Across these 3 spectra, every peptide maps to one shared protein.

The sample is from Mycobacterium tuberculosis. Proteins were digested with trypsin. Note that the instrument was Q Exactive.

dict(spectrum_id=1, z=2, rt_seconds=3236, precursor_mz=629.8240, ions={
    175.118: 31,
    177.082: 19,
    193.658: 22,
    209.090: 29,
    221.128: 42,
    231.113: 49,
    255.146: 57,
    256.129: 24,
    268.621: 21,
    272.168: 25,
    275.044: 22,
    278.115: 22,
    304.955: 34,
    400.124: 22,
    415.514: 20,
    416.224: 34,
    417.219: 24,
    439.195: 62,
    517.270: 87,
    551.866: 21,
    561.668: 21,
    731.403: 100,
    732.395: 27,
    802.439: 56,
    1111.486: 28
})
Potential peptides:
  (pyro)-QPFTATITGSPR, probability 99%
Peak identities:
y1	175.118
y2	272.168
y4	416.224
y5	517.270
y7	731.403
y8	802.439
b2	209.090
y2-NH3	255.146
b4-H2O	439.195

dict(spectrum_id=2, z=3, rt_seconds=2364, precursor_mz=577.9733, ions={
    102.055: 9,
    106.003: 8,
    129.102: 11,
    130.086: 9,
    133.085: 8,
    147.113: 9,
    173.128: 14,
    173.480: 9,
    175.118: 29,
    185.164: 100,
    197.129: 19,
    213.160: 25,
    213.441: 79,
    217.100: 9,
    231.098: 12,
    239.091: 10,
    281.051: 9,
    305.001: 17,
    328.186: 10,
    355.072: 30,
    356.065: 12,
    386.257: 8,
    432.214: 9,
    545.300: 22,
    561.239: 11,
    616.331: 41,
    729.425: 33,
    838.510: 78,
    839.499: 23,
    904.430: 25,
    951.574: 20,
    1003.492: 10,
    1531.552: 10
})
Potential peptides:
  M(ox)RQEITEVIALQER, probability 99%
Peak identities:
y1	175.118
y3	432.214
y4	545.300
y5	616.331
y6	729.425
b4	561.239
b7	904.430
b8	1003.492
immonium E	102.055

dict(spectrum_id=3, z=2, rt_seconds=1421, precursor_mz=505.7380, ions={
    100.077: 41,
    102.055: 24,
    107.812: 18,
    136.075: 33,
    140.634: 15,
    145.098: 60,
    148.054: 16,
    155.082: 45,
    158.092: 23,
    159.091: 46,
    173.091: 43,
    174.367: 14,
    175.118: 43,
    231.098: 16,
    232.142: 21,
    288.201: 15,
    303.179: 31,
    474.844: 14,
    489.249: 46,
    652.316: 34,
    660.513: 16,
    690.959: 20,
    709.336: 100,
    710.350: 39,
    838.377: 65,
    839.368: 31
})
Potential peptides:
  ATEGYWAGR, probability 99%
Peak identities:
y1	175.118
y2	232.142
y3	303.179
y4	489.249
y5	652.316
y6	709.336
y7	838.377
b2	173.091
y1-NH3	158.092
b2-H2O	155.082
a2	145.098
int(TE)	231.098
immonium E	102.055
immonium Y	136.075
immonium W	159.091

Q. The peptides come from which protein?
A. 5-methyltetrahydropteroyltriglutamate--homocysteine methyltransferase (metE, P9WK07).

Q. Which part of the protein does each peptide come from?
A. QPFTATITGSPR (8-19), ATEGYWAGR (29-37), MRQEITEVIALQER (467-480).

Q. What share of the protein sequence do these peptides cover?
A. Of 759 residues, they cover 35 (5%).